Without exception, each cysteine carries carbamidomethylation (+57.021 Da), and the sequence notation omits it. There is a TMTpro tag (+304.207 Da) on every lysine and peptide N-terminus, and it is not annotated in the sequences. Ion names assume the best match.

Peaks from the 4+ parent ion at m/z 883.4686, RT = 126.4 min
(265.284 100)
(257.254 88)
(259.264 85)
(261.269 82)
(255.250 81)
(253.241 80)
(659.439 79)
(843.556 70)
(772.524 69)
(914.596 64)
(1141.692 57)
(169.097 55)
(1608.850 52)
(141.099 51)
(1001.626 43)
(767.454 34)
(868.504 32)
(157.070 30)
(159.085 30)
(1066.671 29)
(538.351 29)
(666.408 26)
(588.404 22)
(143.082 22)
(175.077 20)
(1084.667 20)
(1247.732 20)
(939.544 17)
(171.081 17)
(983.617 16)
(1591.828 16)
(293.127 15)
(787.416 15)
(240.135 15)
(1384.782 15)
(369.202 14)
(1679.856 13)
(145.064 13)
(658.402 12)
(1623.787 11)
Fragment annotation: 538.351 is y_2 +SK, 666.408 is y_3 +Q, 767.454 is y_4 +T, 868.504 is y_5 +T, 939.544 is y_6 +A, 1608.850 is y_14, 588.404 is b_3 +VLA, 659.439 is b_4 +A, 772.524 is b_5 +L, 843.556 is b_6 +A, 914.596 is b_7 +A, 1001.626 is b_8 +S, 1591.828 is y_14-NH3, 983.617 is b_8-H2O, 1084.667 is b_9-H2O, 1141.692 is b_10-H2O, 143.082 is int. AA, 169.097 is int. AP, 240.135 is int. APA
Candidate: VLAALAASTGSSSVASSSAPAAASSGQATTQSK
Estimated probability: 90%
Other possibilities: none
Mods: only the fixed ones
Precursor error: -7.6 ppm
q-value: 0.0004

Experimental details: The biological source of the sample is Cricetulus griseus. Sample details: run type: fraction series; strain: CHO-K1 GS; material: cells; extract: tryptic peptides, high pH reversed-phase fraction; fraction: fraction 4. The protein sample was treated with trypsin for digestion. The data come from timsTOF Pro.